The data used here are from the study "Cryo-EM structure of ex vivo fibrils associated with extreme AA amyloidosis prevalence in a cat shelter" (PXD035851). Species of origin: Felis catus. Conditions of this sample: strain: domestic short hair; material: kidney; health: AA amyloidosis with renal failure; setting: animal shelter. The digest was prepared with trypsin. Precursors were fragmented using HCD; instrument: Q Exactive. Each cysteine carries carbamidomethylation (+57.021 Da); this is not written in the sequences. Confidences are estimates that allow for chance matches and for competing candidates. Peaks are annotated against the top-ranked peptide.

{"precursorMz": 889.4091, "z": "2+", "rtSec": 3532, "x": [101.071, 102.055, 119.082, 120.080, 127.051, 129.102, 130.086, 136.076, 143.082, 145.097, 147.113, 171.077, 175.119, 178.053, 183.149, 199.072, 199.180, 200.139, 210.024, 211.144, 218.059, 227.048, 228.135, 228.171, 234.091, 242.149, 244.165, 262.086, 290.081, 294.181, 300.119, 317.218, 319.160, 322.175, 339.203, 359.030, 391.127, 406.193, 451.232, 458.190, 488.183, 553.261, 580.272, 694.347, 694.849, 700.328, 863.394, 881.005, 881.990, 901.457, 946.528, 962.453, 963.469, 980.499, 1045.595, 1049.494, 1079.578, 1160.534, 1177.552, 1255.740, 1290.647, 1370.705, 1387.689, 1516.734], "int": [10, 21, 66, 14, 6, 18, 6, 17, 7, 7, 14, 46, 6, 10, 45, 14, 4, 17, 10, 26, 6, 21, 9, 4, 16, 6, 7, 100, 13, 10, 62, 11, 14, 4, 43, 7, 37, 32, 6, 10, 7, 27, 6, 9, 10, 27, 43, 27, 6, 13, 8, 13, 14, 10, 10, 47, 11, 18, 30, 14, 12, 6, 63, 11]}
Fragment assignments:
y1 147.113
y3 319.160
y4 406.193
y5 553.261
y6 700.328
y7 863.394
y8 962.453
y9 1049.494
y10 1177.552
y11 1290.647
y12 1387.689
y12^2 694.347
y13 1516.734
b2 262.086
b3 391.127
b4 488.183
y1-18 129.102
y1-17 130.086
y10-17 1160.534
y10-18^2 580.272
a2 234.091
internal PI-28 183.149
internal PI 211.144
internal IQ 242.149
internal CE 290.081
internal PIQ 339.203
immonium Q 101.071
immonium E 102.055
immonium F 120.080
immonium Y 136.076
y12^2 M+1 694.849
Possible sequences:
#1 TCEPIQSVYFFSGDK - confident, 99%
Modified residues: only the fixed ones
Elemental formula: C80H116N18O26S
Calculated monoisotopic mass: 1776.8029 Da
Mass error: +0.4 ppm
Backbone bonds with an ion: 12 of 14
From protein: SMB domain-containing protein (VTN, A0ABI8A335)
Protein positions: 419-433
Peptide ends: one end was not made by the enzyme